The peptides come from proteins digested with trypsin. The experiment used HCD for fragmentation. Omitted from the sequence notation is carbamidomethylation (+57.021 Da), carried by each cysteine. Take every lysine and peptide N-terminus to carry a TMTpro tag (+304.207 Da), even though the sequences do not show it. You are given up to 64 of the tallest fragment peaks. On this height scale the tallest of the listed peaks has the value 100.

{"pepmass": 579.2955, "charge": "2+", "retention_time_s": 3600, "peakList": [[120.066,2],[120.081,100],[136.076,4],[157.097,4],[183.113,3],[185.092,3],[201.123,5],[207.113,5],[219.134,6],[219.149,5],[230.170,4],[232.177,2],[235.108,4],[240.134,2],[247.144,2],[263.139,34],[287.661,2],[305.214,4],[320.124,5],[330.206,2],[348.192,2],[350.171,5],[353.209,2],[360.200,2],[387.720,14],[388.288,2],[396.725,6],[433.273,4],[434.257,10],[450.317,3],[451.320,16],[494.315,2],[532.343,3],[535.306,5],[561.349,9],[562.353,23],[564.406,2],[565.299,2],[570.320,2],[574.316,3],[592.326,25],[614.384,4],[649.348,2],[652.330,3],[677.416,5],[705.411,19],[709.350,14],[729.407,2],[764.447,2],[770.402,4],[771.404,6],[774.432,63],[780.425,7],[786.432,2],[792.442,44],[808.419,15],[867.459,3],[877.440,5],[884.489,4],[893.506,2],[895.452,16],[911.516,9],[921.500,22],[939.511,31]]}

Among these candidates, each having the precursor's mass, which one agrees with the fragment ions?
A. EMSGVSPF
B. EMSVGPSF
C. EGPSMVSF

A; EMSGVSPF. Counting the matched b and y ions gives 8 for A, 5 for B and 1 for C.

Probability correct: 98%
Annotated peaks: 120.081 (imm. F); 263.139 (y2); 895.452 (b6); 808.419 (b5); 709.350 (b4); 434.257 (b1); 780.425 (a5); 350.171 (y3); 877.440 (b6-H2O); 305.214 (intact tag); 652.330 (b3); 867.459 (a6); 565.299 (b2)